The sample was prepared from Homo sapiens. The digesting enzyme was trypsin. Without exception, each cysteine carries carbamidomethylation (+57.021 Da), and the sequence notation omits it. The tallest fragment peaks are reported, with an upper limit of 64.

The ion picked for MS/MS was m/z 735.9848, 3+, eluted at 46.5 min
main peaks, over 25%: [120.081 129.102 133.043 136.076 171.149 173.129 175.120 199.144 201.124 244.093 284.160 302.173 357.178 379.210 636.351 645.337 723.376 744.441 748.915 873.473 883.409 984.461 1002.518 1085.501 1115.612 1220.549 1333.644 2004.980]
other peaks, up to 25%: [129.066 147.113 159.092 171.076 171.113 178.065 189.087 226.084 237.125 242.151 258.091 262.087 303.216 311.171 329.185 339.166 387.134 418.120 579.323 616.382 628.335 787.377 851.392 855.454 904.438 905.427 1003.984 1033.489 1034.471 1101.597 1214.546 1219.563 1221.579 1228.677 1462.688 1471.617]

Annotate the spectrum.
y(1) +R: 175.120
y(3) +GF: 379.210
y(5) +SL: 579.323
y(6) +G: 636.351
y(7) +S: 723.376
y(8) +C: 883.409
y(9) +T: 984.461
y(10) +T: 1085.501
y(11) +Q[Deamidated]: 1214.546
y(13) +PC: 1471.617
b(2) +TS: 189.087
b(3) +I: 302.173
b(2)-H2O: 171.076
b(3)-H2O: 284.160
int PCQ[Deamidated]: 387.134
int CCP: 418.120
immonium F: 120.081
immonium C(cam): 133.043

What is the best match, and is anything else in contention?
1) TSILCCPCQ[Deamidated]TTCSGSLGFR (high)

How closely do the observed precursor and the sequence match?
Taking 735.9847 as the calculated m/z, the error equals +0.1 ppm.

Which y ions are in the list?
y1, y3, y5, y6, y7, y8, y9, y10, y11 and y13.